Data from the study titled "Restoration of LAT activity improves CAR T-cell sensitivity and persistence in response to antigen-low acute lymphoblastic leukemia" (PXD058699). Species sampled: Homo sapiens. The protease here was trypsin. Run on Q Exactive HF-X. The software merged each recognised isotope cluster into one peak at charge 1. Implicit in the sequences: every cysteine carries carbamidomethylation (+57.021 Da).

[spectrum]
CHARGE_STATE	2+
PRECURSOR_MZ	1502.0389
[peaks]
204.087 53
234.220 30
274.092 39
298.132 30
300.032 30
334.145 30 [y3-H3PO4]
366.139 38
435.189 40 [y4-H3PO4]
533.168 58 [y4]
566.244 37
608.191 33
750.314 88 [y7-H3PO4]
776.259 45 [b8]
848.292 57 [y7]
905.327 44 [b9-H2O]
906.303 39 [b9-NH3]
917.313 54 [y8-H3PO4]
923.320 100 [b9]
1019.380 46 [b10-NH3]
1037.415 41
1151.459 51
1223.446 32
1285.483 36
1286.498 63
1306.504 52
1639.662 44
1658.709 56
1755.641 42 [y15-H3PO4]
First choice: DDGEMGGNFLNPFQSESYS[+79.9663]PSMTM[+15.9949]S[+79.9663]V
Estimated probability: 75%
Next best: DDGEMGGNFLNPFQSESYS[+79.9663]PSMT[+79.9663]M[+15.9949]SV (confidence 5%); another sequence or form (confidence 20%)
Same sequence; the site is what is uncertain.
Species: Homo sapiens